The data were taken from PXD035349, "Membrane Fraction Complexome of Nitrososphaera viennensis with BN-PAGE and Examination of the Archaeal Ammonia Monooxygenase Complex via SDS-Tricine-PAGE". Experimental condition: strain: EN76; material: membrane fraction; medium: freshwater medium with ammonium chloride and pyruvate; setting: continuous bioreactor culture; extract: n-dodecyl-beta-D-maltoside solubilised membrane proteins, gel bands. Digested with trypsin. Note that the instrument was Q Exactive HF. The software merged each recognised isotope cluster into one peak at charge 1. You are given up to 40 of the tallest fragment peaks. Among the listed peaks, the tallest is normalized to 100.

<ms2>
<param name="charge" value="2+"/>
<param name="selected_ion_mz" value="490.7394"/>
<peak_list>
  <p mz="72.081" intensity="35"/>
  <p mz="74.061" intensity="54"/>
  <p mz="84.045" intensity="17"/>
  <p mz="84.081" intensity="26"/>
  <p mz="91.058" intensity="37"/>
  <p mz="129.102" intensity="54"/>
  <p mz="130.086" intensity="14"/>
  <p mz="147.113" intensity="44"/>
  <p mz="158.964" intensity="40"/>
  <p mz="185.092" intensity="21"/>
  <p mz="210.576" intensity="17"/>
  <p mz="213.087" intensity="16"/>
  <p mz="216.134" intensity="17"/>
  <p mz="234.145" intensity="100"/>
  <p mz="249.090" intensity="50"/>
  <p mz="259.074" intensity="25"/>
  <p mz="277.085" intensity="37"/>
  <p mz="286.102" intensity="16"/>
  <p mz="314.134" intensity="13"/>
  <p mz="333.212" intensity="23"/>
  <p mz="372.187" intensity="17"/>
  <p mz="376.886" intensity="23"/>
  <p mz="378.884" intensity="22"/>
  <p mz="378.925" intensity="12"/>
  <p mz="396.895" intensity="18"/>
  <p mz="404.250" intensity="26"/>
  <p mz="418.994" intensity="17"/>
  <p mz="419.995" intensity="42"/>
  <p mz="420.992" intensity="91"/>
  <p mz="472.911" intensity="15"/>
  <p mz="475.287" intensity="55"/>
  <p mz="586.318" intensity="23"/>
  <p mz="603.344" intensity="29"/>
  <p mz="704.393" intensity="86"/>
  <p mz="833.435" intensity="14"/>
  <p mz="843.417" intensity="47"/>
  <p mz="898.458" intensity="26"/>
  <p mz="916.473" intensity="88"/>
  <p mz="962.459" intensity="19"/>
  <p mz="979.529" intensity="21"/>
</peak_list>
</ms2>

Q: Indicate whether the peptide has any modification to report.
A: Yes, the peptide bears oxidation on M1.

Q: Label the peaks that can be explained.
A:
147.113	y1
234.145	y2
333.212	y3
404.250	y4
475.287	y5
603.344	y6
704.393	y7
833.435	y8
277.085	b2
129.102	y1-H2O
130.086	y1-NH3
216.134	y2-H2O
586.318	y6-NH3
213.087	b2-CH4SO
259.074	b2-H2O
314.134	b3-CH4SO
249.090	a2
372.187	internal TQAA
72.081	imm V
74.061	imm T
84.045	imm E-H2O
84.081	imm K-NH3

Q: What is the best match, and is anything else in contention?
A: M[Oxidation]ETQAAVSK (0.99)

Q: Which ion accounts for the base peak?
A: The identity of the m/z 234.145 peak is y2: the last 2 residues (SK), charge 1+.

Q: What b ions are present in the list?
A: b2.